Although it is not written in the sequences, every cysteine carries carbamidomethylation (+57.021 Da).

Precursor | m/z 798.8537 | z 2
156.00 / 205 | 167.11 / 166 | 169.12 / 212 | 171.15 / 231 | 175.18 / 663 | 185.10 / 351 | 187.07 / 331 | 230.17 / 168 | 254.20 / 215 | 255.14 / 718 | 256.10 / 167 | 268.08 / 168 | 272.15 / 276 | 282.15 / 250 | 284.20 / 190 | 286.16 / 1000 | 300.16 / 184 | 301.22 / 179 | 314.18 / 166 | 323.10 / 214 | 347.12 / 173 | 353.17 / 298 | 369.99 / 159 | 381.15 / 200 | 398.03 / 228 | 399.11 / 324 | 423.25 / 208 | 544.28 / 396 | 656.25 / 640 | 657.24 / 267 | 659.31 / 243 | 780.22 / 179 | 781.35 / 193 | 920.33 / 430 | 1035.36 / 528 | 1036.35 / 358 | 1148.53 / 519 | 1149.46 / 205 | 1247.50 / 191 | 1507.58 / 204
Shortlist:
1) ADVVLDCTDNM(ox)ATR (prob. 0.90)
Modifications: oxidation on M11
Elemental formula: C62H105N19O26S2
Calculated mass: 1595.6920 Da
Precursor error: +0.6 ppm
Bonds covered: 4 of 13
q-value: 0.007
Stretches of unproven order: A1-D2, V4-M11, A12-T13
Peak identities:
156.00 / 205 unknown | 167.11 / 166 unknown | 169.12 / 212 b(2)-H2O | 171.15 / 231 unknown | 175.18 / 663 y(1) | 185.10 / 351 unknown | 187.07 / 331 b(2) | 230.17 / 168 unknown | 254.20 / 215 unknown | 255.14 / 718 unknown | 256.10 / 167 unknown | 268.08 / 168 b(3)-H2O | 272.15 / 276 unknown | 282.15 / 250 unknown | 284.20 / 190 unknown | 286.16 / 1000 b(3) | 300.16 / 184 unknown | 301.22 / 179 unknown | 314.18 / 166 unknown | 323.10 / 214 unknown | 347.12 / 173 y(3) | 353.17 / 298 unknown | 369.99 / 159 unknown | 381.15 / 200 unknown | 398.03 / 228 unknown | 399.11 / 324 unknown | 423.25 / 208 unknown | 544.28 / 396 unknown | 656.25 / 640 y(11)^2 | 657.24 / 267 unknown | 659.31 / 243 unknown | 780.22 / 179 unknown | 781.35 / 193 unknown | 920.33 / 430 unknown | 1035.36 / 528 unknown | 1036.35 / 358 unknown | 1148.53 / 519 unknown | 1149.46 / 205 unknown | 1247.50 / 191 unknown | 1507.58 / 204 y(13)-H2O

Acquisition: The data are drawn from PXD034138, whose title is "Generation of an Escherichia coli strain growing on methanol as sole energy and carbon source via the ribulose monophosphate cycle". The sample under study is from Escherichia coli. Sample conditions: material: cells. Enzyme: trypsin. Instrument = Orbitrap Fusion Lumos. MS2 resolution: low (0.5 m/z tolerance).